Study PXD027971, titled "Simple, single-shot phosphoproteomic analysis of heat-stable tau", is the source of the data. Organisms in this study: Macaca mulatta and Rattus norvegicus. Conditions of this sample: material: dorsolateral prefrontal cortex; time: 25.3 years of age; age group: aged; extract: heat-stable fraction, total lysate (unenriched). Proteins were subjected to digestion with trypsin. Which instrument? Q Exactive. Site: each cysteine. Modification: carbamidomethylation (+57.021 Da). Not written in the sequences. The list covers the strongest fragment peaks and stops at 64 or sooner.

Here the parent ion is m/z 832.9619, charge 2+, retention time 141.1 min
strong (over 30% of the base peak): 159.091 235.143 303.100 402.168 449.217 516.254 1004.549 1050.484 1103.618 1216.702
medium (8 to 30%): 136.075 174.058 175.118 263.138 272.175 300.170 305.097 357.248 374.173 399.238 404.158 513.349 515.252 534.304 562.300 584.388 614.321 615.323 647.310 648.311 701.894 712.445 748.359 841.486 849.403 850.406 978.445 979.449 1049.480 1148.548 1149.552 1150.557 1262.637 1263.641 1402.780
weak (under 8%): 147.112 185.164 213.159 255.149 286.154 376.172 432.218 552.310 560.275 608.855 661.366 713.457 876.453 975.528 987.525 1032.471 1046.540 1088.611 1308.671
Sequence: YVWLVYEQARPLK (99%)
PTMs: none
Molecular formula: C81H121N19O19
Theoretical neutral mass: 1663.9086 Da
Backbone bonds with an ion: 10 of 12
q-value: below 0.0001
Residues whose order the peaks leave open: Y1-V2, P11-L12
Assigned peaks: y8 = 1004.549, imm W = 159.091, y9 = 1103.618, b3 = 449.217, a2 = 235.143, y10 = 1216.702, b2 = 263.138, b4 = 562.300, y7 = 841.486, int WL = 300.170, y11 = 1402.780, imm Y = 136.075, int WL-CO = 272.175, y6 = 712.445, int VWL = 399.238, y11++ = 701.894, y3 = 357.248, y5 = 584.388, a4 = 534.304, y4 = 513.349, int VW = 286.154, y1 = 147.112, y8-NH3 = 987.525, b5 = 661.366, y10++ = 608.855, int LV = 213.159, b10 = 1308.671, int LV-CO = 185.164, y9++ = 552.310